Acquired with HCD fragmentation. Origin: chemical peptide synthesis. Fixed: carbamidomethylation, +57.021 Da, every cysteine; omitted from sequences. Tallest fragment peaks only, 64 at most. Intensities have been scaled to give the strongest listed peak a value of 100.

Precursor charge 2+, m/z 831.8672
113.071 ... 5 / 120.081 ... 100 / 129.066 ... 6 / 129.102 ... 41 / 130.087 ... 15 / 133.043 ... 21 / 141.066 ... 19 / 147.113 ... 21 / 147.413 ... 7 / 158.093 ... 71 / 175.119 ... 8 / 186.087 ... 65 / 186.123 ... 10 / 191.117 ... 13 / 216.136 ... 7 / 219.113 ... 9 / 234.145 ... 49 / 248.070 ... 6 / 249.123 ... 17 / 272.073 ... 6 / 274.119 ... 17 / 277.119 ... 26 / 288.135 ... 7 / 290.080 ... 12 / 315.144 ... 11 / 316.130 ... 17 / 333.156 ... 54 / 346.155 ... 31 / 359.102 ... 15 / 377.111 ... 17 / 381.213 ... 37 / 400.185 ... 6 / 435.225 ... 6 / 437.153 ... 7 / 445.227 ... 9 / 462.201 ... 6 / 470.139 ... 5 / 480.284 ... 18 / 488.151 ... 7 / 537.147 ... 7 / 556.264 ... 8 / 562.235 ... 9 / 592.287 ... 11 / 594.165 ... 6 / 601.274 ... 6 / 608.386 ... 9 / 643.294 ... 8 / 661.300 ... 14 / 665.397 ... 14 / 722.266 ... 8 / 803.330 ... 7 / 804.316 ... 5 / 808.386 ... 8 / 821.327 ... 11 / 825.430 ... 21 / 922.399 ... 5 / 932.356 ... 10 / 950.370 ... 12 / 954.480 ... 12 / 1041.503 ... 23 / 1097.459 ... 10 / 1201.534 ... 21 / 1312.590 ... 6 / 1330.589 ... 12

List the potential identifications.
NAFECSECGKVFSK
How sure: almost certain
Close rivals: none in contention

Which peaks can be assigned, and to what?
y1+ at 147.113, y2+ at 234.145, y3+ at 381.213, y4+ at 480.284, y6+ at 665.397, y7+ at 825.430, y8+ at 954.480, y9+ at 1041.503, y10+ at 1201.534, y10++ at 601.274, y11+ at 1330.589, b2+ at 186.087, b3+ at 333.156, b4+ at 462.201, y1-H2O+ at 129.102, y1-NH3+ at 130.087, y2-H2O+ at 216.136, b3-H2O+ at 315.144, b3-NH3+ at 316.130, a2+ at 158.093, internal GK at 186.123, internal AF-CO at 191.117, internal AF at 219.113, internal CS at 248.070, internal FE-CO at 249.123, internal EC-H2O at 272.073, internal FE at 277.119, internal EC at 290.080, internal CGK at 346.155, internal ECS-H2O at 359.102, internal ECS at 377.111, internal CGKV at 445.227, internal CSEC at 537.147, immonium F at 120.081, immonium C(cam) at 133.043

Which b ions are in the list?
b2, b3 and b4.

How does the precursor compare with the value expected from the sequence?
The theoretical value, m/z 831.8662, yields a relative error of +1.2 ppm.